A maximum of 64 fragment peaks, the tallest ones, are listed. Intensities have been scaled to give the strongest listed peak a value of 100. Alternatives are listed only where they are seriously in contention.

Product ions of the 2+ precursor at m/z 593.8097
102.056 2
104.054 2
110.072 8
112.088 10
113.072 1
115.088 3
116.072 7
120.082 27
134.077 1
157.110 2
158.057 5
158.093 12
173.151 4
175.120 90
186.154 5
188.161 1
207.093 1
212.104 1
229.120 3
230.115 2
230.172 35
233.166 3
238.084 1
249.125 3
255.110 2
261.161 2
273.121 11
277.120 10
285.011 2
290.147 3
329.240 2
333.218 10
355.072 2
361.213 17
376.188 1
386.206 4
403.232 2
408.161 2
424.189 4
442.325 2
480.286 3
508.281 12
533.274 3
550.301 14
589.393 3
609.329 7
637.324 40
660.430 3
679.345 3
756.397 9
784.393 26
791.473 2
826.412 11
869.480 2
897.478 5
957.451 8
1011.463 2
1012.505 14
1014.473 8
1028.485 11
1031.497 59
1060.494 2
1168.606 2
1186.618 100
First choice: [TMT6plex]-MFEFLDR 99%
Molecular formula: C52[13C]4H84N11[15N]O14S
Monoisotopic mass: 1185.6055 Da
Precursor error: -0.6 ppm
Bond coverage: 6 of 6
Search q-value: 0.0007
Protein: Large ribosomal subunit protein uL5 (rplE, Q0K631)
Organism: Cupriavidus necator
Stretches of unproven order: none
Ions assigned: parent (1186.618), y1 (175.120), b3 (637.324), whole tag (230.172), imm(F) (120.082), b4 (784.393), b1 (361.213), y4 (550.301), b6 (1012.505), b2 (508.281), y1-NH3 (158.093), y2-NH3 (273.121), y6 (826.412), FE internal (277.120), a1 (333.218), imm(R-NH3) (112.088), a4 (756.397), a3 (609.329), b5 (897.478), FEF internal (424.189), y3-NH3 (386.206), y5 (679.345), FL-CO internal (233.166), a2 (480.286), y2 (290.147), FE-CO internal (249.125), LD internal (229.120), y4-NH3 (533.274), y1-H2O (157.110), a5 (869.480), imm(E) (102.056), imm(M) (104.054), FL internal (261.161), y3 (403.232), FLD internal (376.188)

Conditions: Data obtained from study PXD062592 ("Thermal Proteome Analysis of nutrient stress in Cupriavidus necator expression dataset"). The sample was prepared from Cupriavidus necator H16. Recorded for this sample: strain: H16; material: cells. Digestion of the proteins employed trypsin. MS instrument: Q Exactive. The software merged each recognised isotope cluster into one peak at charge 1.